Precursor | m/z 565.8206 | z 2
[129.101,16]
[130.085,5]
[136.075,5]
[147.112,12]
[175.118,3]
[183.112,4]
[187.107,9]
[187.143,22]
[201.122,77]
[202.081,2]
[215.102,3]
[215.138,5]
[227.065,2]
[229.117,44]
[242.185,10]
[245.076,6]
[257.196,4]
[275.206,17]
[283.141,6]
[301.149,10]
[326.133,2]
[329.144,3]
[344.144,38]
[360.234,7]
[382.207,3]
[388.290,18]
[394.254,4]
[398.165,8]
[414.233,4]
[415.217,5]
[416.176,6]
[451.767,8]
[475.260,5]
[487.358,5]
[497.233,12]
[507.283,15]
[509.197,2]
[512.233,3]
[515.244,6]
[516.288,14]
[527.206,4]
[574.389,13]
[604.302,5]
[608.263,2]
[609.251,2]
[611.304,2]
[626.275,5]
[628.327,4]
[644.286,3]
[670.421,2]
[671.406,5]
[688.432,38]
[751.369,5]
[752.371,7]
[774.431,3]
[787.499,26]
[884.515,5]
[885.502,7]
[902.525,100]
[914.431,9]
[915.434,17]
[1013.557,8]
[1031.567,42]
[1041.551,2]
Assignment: VEDVNSVLKK (high, 99%)
Modifications: none | Formula: C49H87N13O17 | Intensity explained: 80% | Bonds covered: 9 of 9 | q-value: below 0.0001 | From protein: Peptidase family M16 domain protein (Fjoh_2253, A5FHP1) | Location: 884-893 | Taxon: Flavobacterium johnsoniae | Neutral mass: 1129.627 Da | Stretches of unproven order: none
Fragment ions:
ion	m/z
y(8)+	902.525
a(2)+	201.122
b(2)+	229.117
y(9)+	1031.567
y(6)+	688.432
b(3)+	344.144
y(7)+	787.499
y(3)+	388.290
y(2)+	275.206
y(1)-H2O+	129.101
y(9)-H2O++	507.283
y(9)++	516.288
y(5)+	574.389
y(1)+	147.112
internal LK	242.185
internal VNS	301.149
internal SV	187.107
y(8)++	451.767
y(9)-H2O+	1013.557
y(8)-NH3+	885.502
internal DVNS	416.176
internal ED	245.076
internal VNS-H2O	283.141
b(6)-H2O+	626.275
y(4)+	487.358
y(8)-H2O+	884.515
y(6)-NH3+	671.406
y(1)-NH3+	130.085
internal NSVL	414.233
y(2)-H2O+	257.196
y(7)++	394.254
b(6)+	644.286
internal DVN	329.144
internal DV	215.102
internal ED-H2O	227.065
internal NS	202.081
b(3)-H2O+	326.133
y(6)-H2O+	670.421

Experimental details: The biological material was derived from Flavobacterium johnsoniae UW101. Sample details: strain: UW101; material: soluble fraction; extract: SDS-PAGE gel bands, trypsin digest. The protein sample was treated with trypsin for digestion. Instrument = Orbitrap Fusion Lumos.